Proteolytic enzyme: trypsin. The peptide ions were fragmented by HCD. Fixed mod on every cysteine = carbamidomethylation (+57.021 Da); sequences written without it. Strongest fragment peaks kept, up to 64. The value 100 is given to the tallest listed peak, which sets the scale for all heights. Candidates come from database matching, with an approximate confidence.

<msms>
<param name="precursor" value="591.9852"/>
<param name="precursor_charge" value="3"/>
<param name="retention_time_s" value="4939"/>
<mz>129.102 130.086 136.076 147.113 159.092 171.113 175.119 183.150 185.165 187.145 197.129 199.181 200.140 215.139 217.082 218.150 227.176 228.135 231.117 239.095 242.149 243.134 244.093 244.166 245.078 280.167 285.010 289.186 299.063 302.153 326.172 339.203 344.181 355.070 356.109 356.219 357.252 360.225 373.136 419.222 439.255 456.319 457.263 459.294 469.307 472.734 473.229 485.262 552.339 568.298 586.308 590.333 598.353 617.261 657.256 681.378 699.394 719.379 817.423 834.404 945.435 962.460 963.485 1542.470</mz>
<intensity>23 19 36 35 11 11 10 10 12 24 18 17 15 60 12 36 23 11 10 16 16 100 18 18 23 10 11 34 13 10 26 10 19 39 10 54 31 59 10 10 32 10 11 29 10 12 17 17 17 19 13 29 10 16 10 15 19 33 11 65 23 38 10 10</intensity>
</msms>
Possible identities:
#1 LEILETLQDEMVAAAK - 99%
Calculated mass: 1772.9230 Da; Mass error: +6.1 ppm; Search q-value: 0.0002; Order not shown by the fragments: L1-E2, E5-T6
Matched peaks: 147.11: y1, 218.15: y2, 289.19: y3, 360.23: y4, 459.29: y5, 590.33: y6, 719.38: y7, 834.40: y8, 962.46: y9, 243.13: b2, 356.22: b3, 469.31: b4, 699.39: b6, 129.10: y1-H2O, 130.09: y1-NH3, 200.14: y2-H2O, 945.44: y9-NH3, 472.73: y9-H2O²⁺, 681.38: b6-H2O, 215.14: a2, 586.31: parent-NH3³⁺, 171.11: int. VA, 199.18: int. IL-CO, 217.08: int. DE-CO, 227.18: int. IL, 231.12: int. MV, 242.15: int. LQ, 244.09: int. QD, 245.08: int. DE, 302.15: int. MVA, 326.17: int. LET-H2O, 344.18: int. LET, 373.14: int. QDE, 457.26: int. ILET, 485.26: int. EILE